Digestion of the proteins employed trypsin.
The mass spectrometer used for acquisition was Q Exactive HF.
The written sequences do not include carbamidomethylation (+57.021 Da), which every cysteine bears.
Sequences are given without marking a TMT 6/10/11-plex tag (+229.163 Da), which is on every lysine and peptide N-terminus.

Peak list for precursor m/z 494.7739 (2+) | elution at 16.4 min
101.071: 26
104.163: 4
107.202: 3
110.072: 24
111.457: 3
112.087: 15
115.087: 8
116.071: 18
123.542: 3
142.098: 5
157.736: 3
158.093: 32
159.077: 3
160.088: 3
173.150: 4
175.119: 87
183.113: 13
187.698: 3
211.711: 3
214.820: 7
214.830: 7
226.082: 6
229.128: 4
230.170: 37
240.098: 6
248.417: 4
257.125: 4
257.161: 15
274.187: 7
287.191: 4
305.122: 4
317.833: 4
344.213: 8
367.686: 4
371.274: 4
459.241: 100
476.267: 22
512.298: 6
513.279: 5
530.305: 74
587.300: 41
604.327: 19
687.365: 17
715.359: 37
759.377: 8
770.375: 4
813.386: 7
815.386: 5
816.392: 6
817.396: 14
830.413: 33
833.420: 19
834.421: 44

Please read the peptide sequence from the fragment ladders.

A precursor at m/z 494.7739 with charge 2+ means a neutral mass of 987.533 Da.

The y-ion series, read from the C-terminus, with a start of 19.018 (water plus a proton):
y1 175.119: +156.101 = R
y2 274.187: +99.068 = V
y4 530.305: +256.118 = tentatively Q + Q
From: last y ion; to: whole peptide (MH+); difference: 458.24 = possibly D + N, after taking off the terminal +229.16 (order not shown)

b ladder from the N-terminus, baseline proton = 1.007:
b1 287.191: +286.184 = G with the terminal +229.16
b2 344.213: +57.022 = G
b3 459.241: +115.028 = D
b4 587.300: +128.059 = Q
b5 715.359: +128.059 = Q
What is left from the last b ion to MH+ less water: 255.17 = possibly R + V (order not shown)

Sequence matched: GGDQQVR (theoretical mass 987.530 Da).

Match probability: 99%
Fragment ions: Q immonium 101.071, R-NH3 immonium 112.087, y1-NH3 158.093, y1 175.119, int. QQ-CO 229.128, cleaved tag 230.170, int. QQ 257.125, y2-NH3 257.161, y2 274.187, b1 287.191, b2 344.213, b3 459.241, y4-H2O 512.298, y4-NH3 513.279, y4 530.305, b4 587.300, a5 687.365, b5 715.359